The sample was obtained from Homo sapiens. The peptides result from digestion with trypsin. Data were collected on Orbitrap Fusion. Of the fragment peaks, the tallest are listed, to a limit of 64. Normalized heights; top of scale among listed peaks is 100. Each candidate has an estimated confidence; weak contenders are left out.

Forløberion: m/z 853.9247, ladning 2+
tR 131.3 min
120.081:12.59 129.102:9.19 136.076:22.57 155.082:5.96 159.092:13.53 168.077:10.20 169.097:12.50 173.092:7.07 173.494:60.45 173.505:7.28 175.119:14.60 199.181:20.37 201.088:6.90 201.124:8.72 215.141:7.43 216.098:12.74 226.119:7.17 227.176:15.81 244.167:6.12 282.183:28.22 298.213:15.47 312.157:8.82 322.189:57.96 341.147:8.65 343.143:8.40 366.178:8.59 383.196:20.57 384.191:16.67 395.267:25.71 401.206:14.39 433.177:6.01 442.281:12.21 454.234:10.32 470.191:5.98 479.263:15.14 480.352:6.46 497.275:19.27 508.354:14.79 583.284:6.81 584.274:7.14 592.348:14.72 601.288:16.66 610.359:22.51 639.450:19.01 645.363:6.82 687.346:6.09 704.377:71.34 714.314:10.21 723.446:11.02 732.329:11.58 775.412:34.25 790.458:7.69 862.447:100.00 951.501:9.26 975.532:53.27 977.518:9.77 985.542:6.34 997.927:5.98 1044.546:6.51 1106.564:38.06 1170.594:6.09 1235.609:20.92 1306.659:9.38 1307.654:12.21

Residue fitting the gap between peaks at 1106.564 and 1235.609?
The spacing of 129.045 matches glutamate (E), whose residue mass is 129.043.

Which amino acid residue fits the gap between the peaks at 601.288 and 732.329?
The residue matching the gap of 131.041 is methionine (M), residue mass 131.040.

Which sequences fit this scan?
  ADLTAEMISAPLGDFR [99%]

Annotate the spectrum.
175.119 y1; 322.189 y2; 704.377 y6; 775.412 y7; 862.447 y8; 975.532 y9; 1106.564 y10; 1235.609 y11; 1306.659 y12; 401.206 b4; 601.288 b6; 732.329 b7; 687.346 y6-NH3; 479.263 y9-H2O^2; 383.196 b4-H2O; 454.234 b5-H2O; 583.284 b6-H2O; 714.314 b7-H2O; 155.082 internal TA-H2O; 169.097 internal AP; 173.092 internal TA; 201.088 internal AE; 201.124 internal IS; 215.141 internal LT; 282.183 internal APL; 433.177 internal TAEM; 120.081 imm F; 1307.654 y12+i

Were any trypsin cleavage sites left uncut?
Missed sites: 0.

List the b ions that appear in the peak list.
b4, b6 and b7.

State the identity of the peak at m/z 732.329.
The ion b7 gives the peak at m/z 732.329; it corresponds to the first 7 residues (ADLTAEM), charge 1+.

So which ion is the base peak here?
The ion y8 gives the peak at m/z 862.447; it corresponds to the last 8 residues (SAPLGDFR), charge 1+.